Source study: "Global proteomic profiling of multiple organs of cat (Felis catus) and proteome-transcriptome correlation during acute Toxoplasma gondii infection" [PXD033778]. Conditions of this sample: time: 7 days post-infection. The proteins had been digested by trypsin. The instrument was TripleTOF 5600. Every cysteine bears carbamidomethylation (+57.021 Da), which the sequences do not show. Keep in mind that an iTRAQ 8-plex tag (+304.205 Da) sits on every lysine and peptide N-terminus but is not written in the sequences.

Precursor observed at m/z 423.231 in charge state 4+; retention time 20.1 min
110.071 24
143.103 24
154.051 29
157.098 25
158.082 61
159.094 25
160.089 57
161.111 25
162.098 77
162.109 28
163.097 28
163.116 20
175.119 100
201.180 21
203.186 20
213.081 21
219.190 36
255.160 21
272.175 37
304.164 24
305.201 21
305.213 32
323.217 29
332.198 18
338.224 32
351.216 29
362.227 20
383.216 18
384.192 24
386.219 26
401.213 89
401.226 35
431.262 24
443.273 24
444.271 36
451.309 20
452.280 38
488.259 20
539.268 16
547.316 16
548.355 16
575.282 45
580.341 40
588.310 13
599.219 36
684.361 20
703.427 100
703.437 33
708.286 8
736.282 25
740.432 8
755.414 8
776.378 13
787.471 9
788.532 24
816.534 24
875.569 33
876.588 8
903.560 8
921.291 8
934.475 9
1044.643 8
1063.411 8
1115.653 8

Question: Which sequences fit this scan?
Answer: RLEISPDSSPER [99%]

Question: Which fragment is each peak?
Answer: y1 = 175.119, y2 = 304.164, y3 = 401.213, y5 = 575.282, b3 = 703.437, b4 = 816.534, b5 = 903.560, b5++ = 452.280, b7 = 1115.653, y3-NH3 = 384.192, b5-H2O++ = 443.273, a4 = 788.532, a5 = 875.569, intact tag = 305.213

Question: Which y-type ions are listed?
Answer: y1, y2, y3 and y5.